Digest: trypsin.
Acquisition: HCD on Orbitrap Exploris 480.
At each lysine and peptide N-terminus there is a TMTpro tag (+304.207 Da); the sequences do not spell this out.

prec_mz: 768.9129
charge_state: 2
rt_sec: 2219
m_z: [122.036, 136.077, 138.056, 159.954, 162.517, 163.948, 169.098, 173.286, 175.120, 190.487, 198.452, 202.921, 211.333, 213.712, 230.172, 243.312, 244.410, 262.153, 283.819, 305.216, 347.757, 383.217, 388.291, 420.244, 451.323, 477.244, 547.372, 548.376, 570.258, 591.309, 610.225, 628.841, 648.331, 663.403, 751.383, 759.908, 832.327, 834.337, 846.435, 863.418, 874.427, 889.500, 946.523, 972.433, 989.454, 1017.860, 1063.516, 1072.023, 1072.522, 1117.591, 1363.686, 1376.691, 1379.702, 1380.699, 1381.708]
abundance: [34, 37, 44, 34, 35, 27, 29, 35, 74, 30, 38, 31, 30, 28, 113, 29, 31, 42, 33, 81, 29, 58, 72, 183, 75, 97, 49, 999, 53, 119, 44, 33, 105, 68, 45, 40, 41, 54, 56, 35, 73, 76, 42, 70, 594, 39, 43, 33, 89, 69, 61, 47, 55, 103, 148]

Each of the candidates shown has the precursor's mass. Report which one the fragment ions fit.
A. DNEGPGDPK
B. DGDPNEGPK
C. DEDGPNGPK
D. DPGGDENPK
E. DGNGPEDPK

E fits best.

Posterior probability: 95%
Peak identities:
548.38,y2
989.45,b7
420.24,b1
591.31,b3
648.33,b4
305.22,cleaved tag
889.50,y5
451.32,y1
874.43,b6
972.43,b7-NH3
1117.59,y8
663.40,y3
846.44,a6
946.52,y6
759.91,prec-H2O(2+)